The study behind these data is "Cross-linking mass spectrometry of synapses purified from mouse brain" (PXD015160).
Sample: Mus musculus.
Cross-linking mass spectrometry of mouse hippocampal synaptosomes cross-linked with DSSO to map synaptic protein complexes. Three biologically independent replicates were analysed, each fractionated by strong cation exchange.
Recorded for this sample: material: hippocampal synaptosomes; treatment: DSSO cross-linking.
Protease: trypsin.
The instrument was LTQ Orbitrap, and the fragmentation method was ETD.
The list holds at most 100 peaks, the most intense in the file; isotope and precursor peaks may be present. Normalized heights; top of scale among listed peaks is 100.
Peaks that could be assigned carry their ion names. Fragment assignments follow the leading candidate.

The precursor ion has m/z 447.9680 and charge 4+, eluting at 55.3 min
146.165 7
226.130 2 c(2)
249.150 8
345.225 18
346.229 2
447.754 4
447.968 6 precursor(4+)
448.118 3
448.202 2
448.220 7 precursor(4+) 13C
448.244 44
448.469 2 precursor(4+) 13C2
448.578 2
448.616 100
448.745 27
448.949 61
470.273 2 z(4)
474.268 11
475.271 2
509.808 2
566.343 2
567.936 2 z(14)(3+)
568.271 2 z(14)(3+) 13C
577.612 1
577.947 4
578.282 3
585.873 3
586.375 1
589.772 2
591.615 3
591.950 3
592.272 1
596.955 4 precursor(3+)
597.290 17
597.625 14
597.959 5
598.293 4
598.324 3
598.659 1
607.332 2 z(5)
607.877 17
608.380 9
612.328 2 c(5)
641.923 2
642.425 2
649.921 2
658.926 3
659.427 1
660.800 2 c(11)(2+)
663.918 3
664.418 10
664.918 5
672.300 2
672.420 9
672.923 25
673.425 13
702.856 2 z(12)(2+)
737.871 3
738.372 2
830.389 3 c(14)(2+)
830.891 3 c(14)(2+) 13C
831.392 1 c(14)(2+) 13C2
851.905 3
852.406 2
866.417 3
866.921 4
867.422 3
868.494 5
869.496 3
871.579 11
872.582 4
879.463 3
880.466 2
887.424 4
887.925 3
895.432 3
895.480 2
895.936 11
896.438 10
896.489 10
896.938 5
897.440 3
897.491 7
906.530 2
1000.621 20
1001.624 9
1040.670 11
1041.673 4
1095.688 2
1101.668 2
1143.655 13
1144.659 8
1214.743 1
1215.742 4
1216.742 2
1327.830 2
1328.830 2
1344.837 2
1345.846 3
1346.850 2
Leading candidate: AHC[Carbamidomethyl]LIEPQC[Carbamidomethyl]GHLPEK
ID confidence: 0.90
Chemical formula: C76H121N23O23S2
Intensity explained: 6%
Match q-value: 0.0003
Protein: Rho guanine nucleotide exchange factor 4 (Arhgef4, E9PYK8)
Residues: 618-632
Species: Mus musculus
Residues whose order the peaks leave open: E6-G10, L12-E14